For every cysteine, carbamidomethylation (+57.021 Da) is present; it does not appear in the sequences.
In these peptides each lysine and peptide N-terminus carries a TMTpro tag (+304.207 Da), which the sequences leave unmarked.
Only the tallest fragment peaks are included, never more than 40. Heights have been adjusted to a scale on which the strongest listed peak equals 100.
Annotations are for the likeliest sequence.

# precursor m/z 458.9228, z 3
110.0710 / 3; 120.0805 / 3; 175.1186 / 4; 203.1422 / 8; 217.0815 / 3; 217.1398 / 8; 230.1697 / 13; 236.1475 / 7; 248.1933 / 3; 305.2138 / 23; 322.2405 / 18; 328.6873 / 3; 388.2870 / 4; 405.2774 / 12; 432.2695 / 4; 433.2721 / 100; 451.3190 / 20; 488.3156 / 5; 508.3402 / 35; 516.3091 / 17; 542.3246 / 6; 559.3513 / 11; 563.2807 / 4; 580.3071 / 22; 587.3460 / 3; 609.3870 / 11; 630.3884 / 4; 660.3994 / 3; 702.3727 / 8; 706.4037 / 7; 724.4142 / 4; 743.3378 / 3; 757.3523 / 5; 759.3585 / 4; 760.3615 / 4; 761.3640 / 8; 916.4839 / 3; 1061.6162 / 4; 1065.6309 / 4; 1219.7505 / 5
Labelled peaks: y1 +K (451.3190) | y2 +G (508.3402) | y3 +T (609.3870) | y4 +D (724.4142) | b1 +Q (433.2721) | b2 +M[Oxidation] (580.3071) | y4-H2O (706.4037) | b2-CH4SO (516.3091) | b2-NH3 (563.2807) | b3-CH4SO (587.3460) | b4-CH4SO (702.3727) | a1 (405.2774) | int. DT (217.0815) | cleaved tag (305.2138)
Possible identities:
1) QM[Oxidation]ADTGK (0.99)
PTMs: oxidation on M2
Molecular formula: C45[13C]14H101N11[15N]4O19S
Mass error: -0.3 ppm
Share of listed intensity explained: 65%
Bond coverage: 6 of 6
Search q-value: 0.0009
Protein: Heterogeneous nuclear ribonucleoprotein U (Hnrnpu, Q8VEK3)
Location: 521-527
Taxon: Mus musculus
Order not fixed by the main ion series: none

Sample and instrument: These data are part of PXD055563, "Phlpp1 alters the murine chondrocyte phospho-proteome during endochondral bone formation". The sample under study is from Mus musculus. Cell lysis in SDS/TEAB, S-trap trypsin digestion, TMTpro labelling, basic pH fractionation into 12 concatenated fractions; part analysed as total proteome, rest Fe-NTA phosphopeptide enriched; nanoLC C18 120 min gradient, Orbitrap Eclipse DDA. Recorded for this sample: material: chondrocytes; extract: total protein (unenriched); fraction: 12. The digesting enzyme was trypsin.